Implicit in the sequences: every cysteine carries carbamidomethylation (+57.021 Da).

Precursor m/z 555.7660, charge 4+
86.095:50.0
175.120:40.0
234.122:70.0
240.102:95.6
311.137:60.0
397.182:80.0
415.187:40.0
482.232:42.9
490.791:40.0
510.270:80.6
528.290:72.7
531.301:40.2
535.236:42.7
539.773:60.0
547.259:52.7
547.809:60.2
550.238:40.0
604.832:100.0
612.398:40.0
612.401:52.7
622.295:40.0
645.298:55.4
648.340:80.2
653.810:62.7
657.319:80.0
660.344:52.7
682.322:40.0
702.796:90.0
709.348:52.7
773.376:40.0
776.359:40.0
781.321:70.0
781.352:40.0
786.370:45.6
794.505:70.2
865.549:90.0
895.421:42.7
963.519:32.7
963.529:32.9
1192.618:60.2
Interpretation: QQASLEEQNNDALS(+79.97)PAIRR, 0.99
Modified residues: phosphorylation on S14; Error: +0.8 ppm; Backbone bonds with an ion: 8 of 18; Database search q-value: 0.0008; Precursor neutral mass: 2219.035 Da; Stretches of unproven order: Q1-S4, L5-E6, A12-S14, P15-R18
Peak assignments: 604.83: y11-H3PO4(2+), 240.10: b2-NH3, 865.55: y8-H3PO4, 510.27: b5-H2O, 397.18: b4-H2O, 657.32: b6, 794.51: y7-H3PO4, 653.81: y11(2+), 547.81: y10-H3PO4(2+), 311.14: b3-NH3, 539.77: y9(2+), 645.30: y11-NH3(2+), 86.10: imm(L/I), 786.37: b7, 175.12: y1, 415.19: b4, 490.79: y9-H3PO4(2+), 612.40: y5, 773.38: y13-H2O(2+), 963.52: y8

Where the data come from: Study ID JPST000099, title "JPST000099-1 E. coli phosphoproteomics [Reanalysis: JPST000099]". The sample under study is from Escherichia coli. Recorded for this sample: extract: phosphopeptide enrichment. Digested with trypsin. Which instrument? TripleTOF 5600.